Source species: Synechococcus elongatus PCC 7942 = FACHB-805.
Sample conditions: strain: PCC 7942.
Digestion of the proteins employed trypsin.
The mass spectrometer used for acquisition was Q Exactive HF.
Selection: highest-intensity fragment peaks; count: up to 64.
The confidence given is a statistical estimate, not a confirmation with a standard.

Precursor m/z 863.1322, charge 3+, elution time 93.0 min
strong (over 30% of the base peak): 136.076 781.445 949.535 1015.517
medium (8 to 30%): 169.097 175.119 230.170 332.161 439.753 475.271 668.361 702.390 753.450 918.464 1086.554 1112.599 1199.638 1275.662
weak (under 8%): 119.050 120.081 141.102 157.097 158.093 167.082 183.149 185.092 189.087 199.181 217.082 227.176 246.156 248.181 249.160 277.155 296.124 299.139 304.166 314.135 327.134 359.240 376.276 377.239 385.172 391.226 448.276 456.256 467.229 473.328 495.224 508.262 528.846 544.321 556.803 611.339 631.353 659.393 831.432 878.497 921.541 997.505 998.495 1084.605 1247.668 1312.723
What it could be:
#1 (+229.16)-FAYGLPAYYIIAPSEASANLAR 99%
Molecular formula: C119[13C]4H184N27[15N]O33 | Calculated monoisotopic mass: 2586.3685 Da | Order not fixed by the main ion series: A18-N19
Peak identities: 120.08 Imm-F, 136.08 Imm-Y, 141.10 int PA-CO, 157.10 int PS-CO, 158.09 y1-NH3+, 167.08 int PS-H2O, 169.10 int PA, 175.12 y1+, 185.09 int PS, 189.09 int SE-CO, 199.18 int II-CO, 217.08 int SE, 227.18 int II, 230.17 intact tag, 246.16 y2+, 249.16 int YI-CO, 277.16 int YI, 296.12 int PSE-H2O, 299.14 int YY-CO, 314.14 int PSE, 327.13 int YY, 332.16 int PAY, 359.24 y3+, 377.24 b1+, 385.17 int APSE, 448.28 b2+, 456.26 y4-NH3+, 495.22 int PAYY, 508.26 y10++, 544.32 y5+, 611.34 b3+, 631.35 y6+, 668.36 b4+, 702.39 y7+, 753.45 a5+, 781.45 b5+, 831.43 y8+, 878.50 b6+, 918.46 y9+, 921.54 a7+, 949.54 b7+, 997.51 y10-H2O+, 998.50 y10-NH3+, 1015.52 y10+, 1084.61 a8+, 1086.55 y11+, 1112.60 b8+, 1199.64 y12+, 1247.67 a9+, 1275.66 b9+, 1312.72 y13+